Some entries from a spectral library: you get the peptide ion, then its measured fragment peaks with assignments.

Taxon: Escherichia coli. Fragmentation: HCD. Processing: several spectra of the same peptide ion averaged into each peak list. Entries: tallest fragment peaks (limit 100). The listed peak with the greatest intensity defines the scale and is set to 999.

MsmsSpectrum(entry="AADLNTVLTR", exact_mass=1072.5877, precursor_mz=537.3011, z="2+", ions=[
    (120.081, 105),
    (126.092, 42),
    (129.066, 34),
    (129.103, 107),
    (130.087, 29),
    (136.076, 100),
    (141.066, 52),
    (141.102, 40),
    (143.082, 143, "b2"),
    (147.113, 57),
    (149.045, 40),
    (155.082, 30),
    (158.093, 91, "y1-NH3"),
    (169.098, 57),
    (173.128, 34),
    (175.119, 510, "y1"),
    (183.113, 62),
    (183.149, 56),
    (185.165, 131),
    (186.124, 78),
    (187.072, 52),
    (189.087, 34),
    (196.145, 999),
    (197.129, 141),
    (201.124, 124),
    (204.134, 29),
    (207.113, 30),
    (211.144, 43),
    (213.160, 61),
    (214.119, 37),
    (214.154, 64),
    (221.128, 112),
    (224.139, 359),
    (225.123, 70),
    (226.120, 36),
    (228.134, 67),
    (229.119, 33),
    (233.129, 55),
    (238.118, 42),
    (258.108, 225, "b3"),
    (269.126, 34),
    (276.167, 45, "y2"),
    (277.118, 35),
    (286.150, 35),
    (287.135, 40),
    (291.166, 78),
    (299.062, 106),
    (300.062, 123),
    (325.188, 29),
    (335.147, 36),
    (338.181, 225),
    (339.165, 163),
    (342.202, 34),
    (343.200, 33, "y6-H2O²⁺"),
    (344.158, 45),
    (361.184, 214),
    (389.250, 81, "y3"),
    (406.192, 46),
    (409.258, 57),
    (410.242, 35),
    (416.037, 39),
    (437.251, 85),
    (450.188, 29),
    (470.236, 30),
    (487.264, 96),
    (488.322, 60, "y4"),
    (490.226, 104),
    (519.276, 84),
    (528.760, 34),
    (563.260, 57),
    (589.368, 129, "y5"),
    (616.365, 46),
    (617.381, 64),
    (618.303, 37),
    (636.330, 29),
    (637.294, 349),
    (685.397, 44, "y6-H2O"),
    (686.384, 51, "y6-NH3"),
    (687.408, 41),
    (688.421, 60),
    (703.410, 241, "y6"),
    (718.371, 57),
    (727.326, 72),
    (731.390, 45),
    (736.364, 144),
    (784.464, 29),
    (785.470, 71),
    (816.497, 79, "y7"),
    (817.490, 32, "y7 iso1"),
    (824.378, 81),
    (831.455, 52),
    (833.379, 97),
    (846.460, 45),
    (850.406, 463),
    (860.432, 85),
    (872.499, 37),
    (931.523, 120, "y8"),
    (959.529, 37),
    (963.491, 31),
    (974.462, 53)
])
Estimated confidence: 99%

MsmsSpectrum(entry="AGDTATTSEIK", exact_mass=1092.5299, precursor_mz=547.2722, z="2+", ions=[
    (110.071, 457),
    (127.050, 87),
    (129.066, 723, "b2"),
    (129.102, 541, "y1-H2O"),
    (130.086, 335, "y1-NH3"),
    (136.076, 193),
    (143.082, 98),
    (145.097, 213),
    (147.113, 649, "y1"),
    (155.082, 190),
    (171.076, 228, "internal TS-H2O"),
    (172.108, 168),
    (173.056, 127, "internal GD"),
    (175.119, 479),
    (189.087, 335, "internal TS"),
    (199.071, 288),
    (203.102, 123, "internal TT"),
    (244.092, 641, "b3"),
    (255.109, 85),
    (256.093, 295, "internal GDT-H2O"),
    (260.196, 604, "y2"),
    (270.108, 243),
    (272.124, 95),
    (274.103, 245, "internal GDT"),
    (299.135, 163),
    (300.119, 293, "internal TSE-H2O"),
    (318.129, 186, "internal TSE"),
    (327.129, 295, "b4-H2O"),
    (345.140, 255, "b4"),
    (353.146, 144),
    (371.157, 110),
    (371.229, 194, "y3-H2O"),
    (389.238, 141, "y3"),
    (398.166, 113, "b5-H2O"),
    (401.167, 221),
    (416.176, 79, "b5"),
    (416.725, 133, "y8-H2O²⁺"),
    (419.178, 257, "internal TTSE"),
    (472.204, 273),
    (474.238, 124, "y9-H2O²⁺"),
    (476.271, 356, "y4"),
    (577.319, 444, "y5"),
    (678.366, 999, "y6"),
    (731.396, 159, "y7-H2O"),
    (749.403, 687, "y7"),
    (832.445, 136, "y8-H2O"),
    (850.450, 325, "y8"),
    (965.480, 145, "y9"),
    (1022.502, 170, "y10")
])
Estimated confidence: 99%

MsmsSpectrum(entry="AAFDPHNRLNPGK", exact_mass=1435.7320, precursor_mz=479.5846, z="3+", ions=[
    (101.071, 39),
    (102.055, 55),
    (110.071, 158, "immonium H"),
    (115.087, 453, "a2"),
    (120.081, 999, "immonium F"),
    (129.066, 36),
    (129.102, 363, "y1-H2O"),
    (130.086, 153, "y1-NH3"),
    (131.118, 42),
    (136.076, 62),
    (143.081, 238, "b2"),
    (147.113, 262, "y1"),
    (157.133, 222),
    (165.102, 32),
    (166.061, 52),
    (173.092, 47),
    (175.119, 102),
    (185.128, 104),
    (185.165, 44),
    (186.123, 71, "y2-H2O"),
    (187.107, 38, "y2-NH3"),
    (191.117, 84, "internal AF-CO"),
    (197.128, 91),
    (201.123, 60),
    (204.134, 80, "y2"),
    (209.103, 79),
    (214.155, 48),
    (217.097, 54),
    (219.112, 36, "internal AF"),
    (225.122, 48),
    (229.118, 43),
    (235.107, 42, "internal FD-CO"),
    (235.120, 98, "internal PH"),
    (242.150, 71),
    (258.144, 45),
    (263.102, 111, "internal FD"),
    (283.176, 56, "y3-H2O"),
    (301.187, 316, "y3"),
    (331.107, 199),
    (344.861, 54),
    (348.133, 45),
    (363.186, 95),
    (366.698, 49),
    (386.202, 41),
    (388.169, 50),
    (415.226, 49, "y4"),
    (443.736, 66),
    (452.741, 49),
    (459.750, 51, "y8-NH3²⁺"),
    (468.261, 158, "y8²⁺"),
    (470.754, 46),
    (473.253, 64),
    (492.231, 56),
    (507.781, 63),
    (508.276, 89, "y9-NH3²⁺"),
    (516.788, 643, "y9²⁺"),
    (574.299, 59, "y10²⁺"),
    (591.297, 178),
    (647.835, 85, "y11²⁺"),
    (733.387, 84),
    (774.377, 110),
    (792.358, 95),
    (798.454, 82, "y7"),
    (904.467, 43),
    (935.514, 41, "y8")
])
Estimated confidence: 99%